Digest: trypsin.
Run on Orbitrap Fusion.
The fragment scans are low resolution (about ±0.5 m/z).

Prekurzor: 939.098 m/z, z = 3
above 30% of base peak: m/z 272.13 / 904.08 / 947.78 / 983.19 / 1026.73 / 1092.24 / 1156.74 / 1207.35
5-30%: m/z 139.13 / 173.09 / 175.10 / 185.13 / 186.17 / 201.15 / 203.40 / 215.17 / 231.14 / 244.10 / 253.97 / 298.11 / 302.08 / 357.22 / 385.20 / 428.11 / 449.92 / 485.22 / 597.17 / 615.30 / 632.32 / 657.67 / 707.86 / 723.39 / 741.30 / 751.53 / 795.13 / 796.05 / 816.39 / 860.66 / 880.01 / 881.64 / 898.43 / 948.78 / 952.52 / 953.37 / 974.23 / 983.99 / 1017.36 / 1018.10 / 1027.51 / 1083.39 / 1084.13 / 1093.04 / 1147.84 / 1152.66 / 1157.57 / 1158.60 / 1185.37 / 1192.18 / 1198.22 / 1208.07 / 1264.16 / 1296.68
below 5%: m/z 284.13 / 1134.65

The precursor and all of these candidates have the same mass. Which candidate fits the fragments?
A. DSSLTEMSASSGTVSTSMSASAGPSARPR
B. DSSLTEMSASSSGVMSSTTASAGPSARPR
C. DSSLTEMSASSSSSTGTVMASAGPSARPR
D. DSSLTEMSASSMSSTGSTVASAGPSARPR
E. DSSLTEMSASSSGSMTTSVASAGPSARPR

D
The counts of b and y ions that match are 15 for A, 15 for B, 15 for C, 19 for D and 15 for E.

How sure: near certain, 99%
Explained peaks: 1026.73 y22^2 | 1092.24 y23^2 | 1207.35 y25^2 | 1156.74 y24^2 | 947.78 y20^2 | 272.13 y2 | 983.19 y21^2 | 904.08 y19^2 | 795.13 y17^2 | 1185.37 b26-H2O^2 | 1198.22 y25-H2O^2 | 1147.84 y24-H2O^2 or y24-NH3^2 | 860.66 y18^2 | 385.20 b4-H2O | 657.67 y14^2 | 898.43 y9 | 175.10 y1 | 185.13 b2-H2O | 952.52 y10-NH3 | 751.53 y16^2 | 449.92 y9^2 | 1017.36 y22-H2O^2 | 707.86 y15^2 | 1152.66 y12-NH3 | 428.11 y3 | 485.22 y10^2 | 723.39 y7-NH3 | 615.30 b6-H2O | 953.37 y10-NH3 iso1